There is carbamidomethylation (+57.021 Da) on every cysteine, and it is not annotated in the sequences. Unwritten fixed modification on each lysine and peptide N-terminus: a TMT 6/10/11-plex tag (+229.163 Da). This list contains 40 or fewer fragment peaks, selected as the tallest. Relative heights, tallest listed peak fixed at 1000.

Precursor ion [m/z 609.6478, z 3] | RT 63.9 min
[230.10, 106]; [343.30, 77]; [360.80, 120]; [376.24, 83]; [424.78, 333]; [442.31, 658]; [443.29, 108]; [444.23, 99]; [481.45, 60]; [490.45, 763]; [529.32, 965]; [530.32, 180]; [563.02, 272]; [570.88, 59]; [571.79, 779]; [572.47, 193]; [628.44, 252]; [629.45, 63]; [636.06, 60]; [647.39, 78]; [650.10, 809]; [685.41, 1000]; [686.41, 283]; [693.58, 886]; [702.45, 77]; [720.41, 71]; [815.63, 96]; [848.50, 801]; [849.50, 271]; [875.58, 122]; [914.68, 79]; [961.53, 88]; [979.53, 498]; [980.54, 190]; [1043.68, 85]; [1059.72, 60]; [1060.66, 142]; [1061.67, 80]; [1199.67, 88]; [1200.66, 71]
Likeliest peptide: DVFEQMYGVSPIGR
Est. probability: 99%
Next best: none
Modified residues: only the fixed ones
Calculated mass: 1825.9236 Da
Precursor error: -1.1 ppm
Matched intensity: 84%
Bond coverage: 7 of 13
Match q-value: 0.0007
Measured neutral mass: 1825.922 Da
Order not shown by the fragments: D1-E4, P11-R14
Ion assignments: y7(2+) (343.30) | b4(2+) (360.80) | y8(2+) (424.78) | y4 (442.31) | y4 iso1 (443.29) | y9-H2O(2+) (481.45) | y9(2+) (490.45) | y5 (529.32) | y5 iso1 (530.32) | b7-H2O(2+) (563.02) | b7(2+) (571.79) | y6 (628.44) | y6 iso1 (629.45) | b9(2+) (650.10) | y7 (685.41) | y7 iso1 (686.41) | b10(2+) (693.58) | b4-H2O (702.45) | b4 (720.41) | y8 or b5 (848.50) | b6-H2O or y9-H2O (961.53) | y9 or b6 (979.53) | b8 (1199.67) | b8 iso1 (1200.66)

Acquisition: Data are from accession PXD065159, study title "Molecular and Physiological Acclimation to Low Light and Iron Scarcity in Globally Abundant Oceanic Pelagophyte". Sample from Pelagomonas calceolata. Proteins were proteolysed with trypsin. The measurements used LTQ Orbitrap Velos as the mass spectrometer and CID for fragmentation. The fragment scans are low resolution (about ±0.5 m/z).